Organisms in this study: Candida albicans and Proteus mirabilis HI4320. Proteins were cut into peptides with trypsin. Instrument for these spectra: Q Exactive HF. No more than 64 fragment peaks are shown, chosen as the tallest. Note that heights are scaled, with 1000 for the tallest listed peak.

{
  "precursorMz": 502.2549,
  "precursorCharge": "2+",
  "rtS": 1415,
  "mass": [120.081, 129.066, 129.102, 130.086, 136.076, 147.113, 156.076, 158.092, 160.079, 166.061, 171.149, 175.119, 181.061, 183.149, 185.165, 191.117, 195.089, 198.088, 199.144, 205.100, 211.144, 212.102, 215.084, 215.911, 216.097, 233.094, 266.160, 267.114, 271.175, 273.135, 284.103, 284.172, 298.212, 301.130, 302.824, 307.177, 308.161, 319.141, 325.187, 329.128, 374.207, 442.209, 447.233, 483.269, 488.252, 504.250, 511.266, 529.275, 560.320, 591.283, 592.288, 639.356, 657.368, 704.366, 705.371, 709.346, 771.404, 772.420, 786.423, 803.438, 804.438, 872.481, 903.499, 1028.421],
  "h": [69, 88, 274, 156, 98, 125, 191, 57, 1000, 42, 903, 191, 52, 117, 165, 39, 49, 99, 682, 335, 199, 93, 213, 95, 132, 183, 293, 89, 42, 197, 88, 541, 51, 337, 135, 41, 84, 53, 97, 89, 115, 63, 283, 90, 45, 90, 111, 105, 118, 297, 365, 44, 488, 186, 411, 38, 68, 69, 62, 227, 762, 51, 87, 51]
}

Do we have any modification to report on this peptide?
Negative.

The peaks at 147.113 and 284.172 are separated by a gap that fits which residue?
gap=137.059; residue=histidine (H); residue mass=137.059

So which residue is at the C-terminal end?
The residue is lysine (K).

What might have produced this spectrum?
MTNPLYHK
Confidence: 99%

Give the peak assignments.
m/z 129.102: y(1)-H2O
m/z 130.086: y(1)-NH3
m/z 136.076: imm. Y
m/z 147.113: y(1)
m/z 205.100: a(2)
m/z 215.084: b(2)-H2O
m/z 233.094: b(2)
m/z 266.160: y(2)-H2O
m/z 284.172: y(2)
m/z 319.141: a(3)
m/z 325.187: int. NPL
m/z 329.128: b(3)-H2O
m/z 374.207: int. PLY
m/z 447.233: y(3)
m/z 488.252: int. NPLY
m/z 511.266: int. PLYH
m/z 560.320: y(4)
m/z 657.368: y(5)
m/z 771.404: y(6)
Likely co-fragmented peptide: VVVLSNTNR, charge 2, m/z 501.29; its peaks: y(1) 175.119, b(2) 199.144, b(3) 298.212, y(4) 504.250, y(5) 591.283, y(6) 704.366, y(7) 803.438